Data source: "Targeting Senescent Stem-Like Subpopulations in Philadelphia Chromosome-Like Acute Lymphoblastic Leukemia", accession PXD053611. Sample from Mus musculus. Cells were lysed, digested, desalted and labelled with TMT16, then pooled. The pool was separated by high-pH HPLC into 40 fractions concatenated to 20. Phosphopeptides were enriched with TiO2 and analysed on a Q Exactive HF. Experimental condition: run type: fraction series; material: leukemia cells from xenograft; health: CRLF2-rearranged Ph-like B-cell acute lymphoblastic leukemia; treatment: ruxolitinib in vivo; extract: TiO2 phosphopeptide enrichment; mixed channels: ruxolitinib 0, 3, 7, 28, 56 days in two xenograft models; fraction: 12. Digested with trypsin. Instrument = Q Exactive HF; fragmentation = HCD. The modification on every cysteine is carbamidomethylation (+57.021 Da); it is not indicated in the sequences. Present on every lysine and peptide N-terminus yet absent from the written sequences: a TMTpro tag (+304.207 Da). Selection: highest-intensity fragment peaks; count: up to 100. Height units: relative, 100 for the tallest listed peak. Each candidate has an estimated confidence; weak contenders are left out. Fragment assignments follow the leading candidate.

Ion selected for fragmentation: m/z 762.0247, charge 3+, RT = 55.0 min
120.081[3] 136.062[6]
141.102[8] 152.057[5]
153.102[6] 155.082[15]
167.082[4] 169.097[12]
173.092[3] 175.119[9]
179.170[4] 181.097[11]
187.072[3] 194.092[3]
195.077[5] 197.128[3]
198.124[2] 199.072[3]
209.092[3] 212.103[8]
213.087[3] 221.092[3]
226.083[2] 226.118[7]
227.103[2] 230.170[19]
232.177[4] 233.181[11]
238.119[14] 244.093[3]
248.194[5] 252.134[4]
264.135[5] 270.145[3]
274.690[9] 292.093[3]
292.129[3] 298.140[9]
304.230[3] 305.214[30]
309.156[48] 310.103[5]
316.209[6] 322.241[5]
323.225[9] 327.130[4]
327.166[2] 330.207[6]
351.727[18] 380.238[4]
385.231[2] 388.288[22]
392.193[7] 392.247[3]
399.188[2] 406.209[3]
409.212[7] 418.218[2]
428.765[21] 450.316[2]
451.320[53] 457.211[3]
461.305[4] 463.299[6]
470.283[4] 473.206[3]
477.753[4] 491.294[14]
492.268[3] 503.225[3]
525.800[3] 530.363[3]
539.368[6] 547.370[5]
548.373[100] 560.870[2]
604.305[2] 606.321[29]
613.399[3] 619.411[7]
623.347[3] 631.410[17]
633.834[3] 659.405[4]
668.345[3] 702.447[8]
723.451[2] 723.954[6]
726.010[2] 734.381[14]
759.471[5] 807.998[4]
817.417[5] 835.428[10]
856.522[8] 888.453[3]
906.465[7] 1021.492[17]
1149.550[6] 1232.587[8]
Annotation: 451.320 y1 +K | 548.373 y2 +P | 274.690 y2^2+ | 477.753 y6^2+ | 491.294 b1 +W | 606.321 b2 +D | 734.381 b3 +Q | 835.428 b4 +T | 906.465 b5 +A | 1021.492 b6 +D | 1149.550 b7 +Q | 530.363 y2-18 | 631.410 y3-98 | 316.209 y3-98^2+ | 702.447 y4-98 | 351.727 y4-98^2+ | 759.471 y5-98 | 380.238 y5-98^2+ | 856.522 y6-98 | 428.765 y6-98^2+ | 817.417 b4-18 | 888.453 b5-18 | 1232.587 b8-98 | 463.299 a1 | 155.082 internal PG | 173.092 internal TA | 187.072 internal AD | 226.118 internal PGA | 244.093 internal DQ | 305.214 intact tag
Top hit: WDQTADQT[+79.9663]PGAT[+79.9663]PK (0.99)
Mass error: +2.3 ppm | Share of listed intensity explained: 53% | Bonds covered: 10 of 13 | Protein: Splicing factor 3B subunit 1 (Sf3b1, Q99NB9) | Residues: 200-213 | Residues whose order the peaks leave open: P9-T12